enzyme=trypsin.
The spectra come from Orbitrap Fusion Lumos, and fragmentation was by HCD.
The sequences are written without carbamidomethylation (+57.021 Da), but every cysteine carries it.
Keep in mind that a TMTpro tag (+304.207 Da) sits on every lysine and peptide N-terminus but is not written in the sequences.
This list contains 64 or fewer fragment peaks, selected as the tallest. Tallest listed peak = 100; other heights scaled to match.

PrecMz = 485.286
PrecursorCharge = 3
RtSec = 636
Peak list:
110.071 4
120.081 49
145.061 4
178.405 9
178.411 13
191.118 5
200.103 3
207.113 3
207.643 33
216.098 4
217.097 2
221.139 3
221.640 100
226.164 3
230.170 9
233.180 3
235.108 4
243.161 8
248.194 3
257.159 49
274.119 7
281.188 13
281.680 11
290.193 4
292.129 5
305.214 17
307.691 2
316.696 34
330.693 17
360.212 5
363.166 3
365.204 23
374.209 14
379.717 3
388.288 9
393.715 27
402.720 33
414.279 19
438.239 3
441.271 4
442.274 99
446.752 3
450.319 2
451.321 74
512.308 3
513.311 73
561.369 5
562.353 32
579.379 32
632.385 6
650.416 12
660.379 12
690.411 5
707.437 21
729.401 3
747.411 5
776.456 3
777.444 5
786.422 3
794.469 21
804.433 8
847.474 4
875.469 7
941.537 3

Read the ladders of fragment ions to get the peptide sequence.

The 3+ precursor ion, m/z 485.286, has neutral mass 1452.836 Da.

y series, reading in from the C-terminus, initial value water plus a proton (19.018):
y1 451.321: +432.303 = K(+304.21)
y2 579.379: +128.058 = Q
y3 650.416: +71.037 = A
y4 707.437: +57.021 = G
y5 794.469: +87.032 = S
y6 941.537: +147.068 = F
Interval from the last y ion to the full peptide (MH+): 512.31 = a gap that fits A + H, after taking off the terminal +304.21 (order open)

b ladder (N-terminus first), start = proton (1.007):
b1 442.274: +441.267 = H with the terminal +304.21
b2 513.311: +71.037 = A
b3 660.379: +147.068 = F
b4 747.411: +87.032 = S
b5 804.433: +57.022 = G
b6 875.469: +71.036 = A
Subtracting water and the last b ion from MH+: 560.36 = a gap that fits K(+304.21) + Q (order open)

The peptide in the match is HAFSGAQK, at 1452.833 Da by calculation.

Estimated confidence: 99%
Labelled peaks:
451.321  y1
226.164  y1++
579.379  y2
290.193  y2++
650.416  y3
707.437  y4
794.469  y5
941.537  y6
442.274  b1
221.640  b1++
513.311  b2
257.159  b2++
660.379  b3
330.693  b3++
747.411  b4
374.209  b4++
804.433  b5
402.720  b5++
875.469  b6
438.239  b6++
561.369  y2-H2O
562.353  y2-NH3
281.680  y2-NH3++
690.411  y4-NH3
776.456  y5-H2O
777.444  y5-NH3
729.401  b4-H2O
365.204  b4-H2O++
786.422  b5-H2O
393.715  b5-H2O++
414.279  a1
632.385  a3
847.474  a6
145.061  internal-SG
200.103  internal-AQ
207.113  internal-FS-CO
216.098  internal-SGA
217.097  internal-FS-H2O
235.108  internal-FS
274.119  internal-FSG-H2O
292.129  internal-FSG
363.166  internal-AFSG
110.071  imm(H)
120.081  imm(F)
305.214  cleaved tag